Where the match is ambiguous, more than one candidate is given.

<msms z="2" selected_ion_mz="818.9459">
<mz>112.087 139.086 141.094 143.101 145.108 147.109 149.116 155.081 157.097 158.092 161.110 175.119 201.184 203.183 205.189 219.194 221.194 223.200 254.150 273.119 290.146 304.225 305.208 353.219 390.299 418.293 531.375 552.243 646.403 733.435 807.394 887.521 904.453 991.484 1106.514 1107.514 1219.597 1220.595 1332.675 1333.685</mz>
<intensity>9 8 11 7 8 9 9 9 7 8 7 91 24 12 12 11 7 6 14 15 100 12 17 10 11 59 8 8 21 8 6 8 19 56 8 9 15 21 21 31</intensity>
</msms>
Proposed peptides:
  [+304.2054]-LLDSPGVVFDDR - very strong, 99%
Formula: C66[13C]7H117N18[15N]O23; Precursor mass error: -0.1 ppm; Backbone bonds with an ion: 9 of 11; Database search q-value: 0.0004; Protein match: CP-type G domain-containing protein (PHATRDRAFT_2182, B7FSQ2); Protein's organism: Phaeodactylum tricornutum
Peak assignments: 290.15 (y2), 175.12 (y1), 418.29 (b1), 991.48 (y9), 646.40 (b3), 1220.60 (y11 isotope), 904.45 (y8), 1219.60 (y11), 273.12 (y2-NH3), 254.15 (internal-PGV), 390.30 (a1), 353.22 (internal-PGVV), 155.08 (internal-PG), 1107.51 (y10 isotope), 112.09 (imm(R-NH3)), 733.44 (b4), 1106.51 (y10), 887.52 (b6), 552.24 (y4), 531.38 (b2), 158.09 (y1-NH3), 157.10 (internal-GV), 807.39 (y7)

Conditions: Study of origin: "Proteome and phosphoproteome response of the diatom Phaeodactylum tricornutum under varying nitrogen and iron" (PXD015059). The sample originates from Phaeodactylum tricornutum. Conditions of this sample: material: cells. The digest was prepared with trypsin. The instrument was LTQ Orbitrap Velos.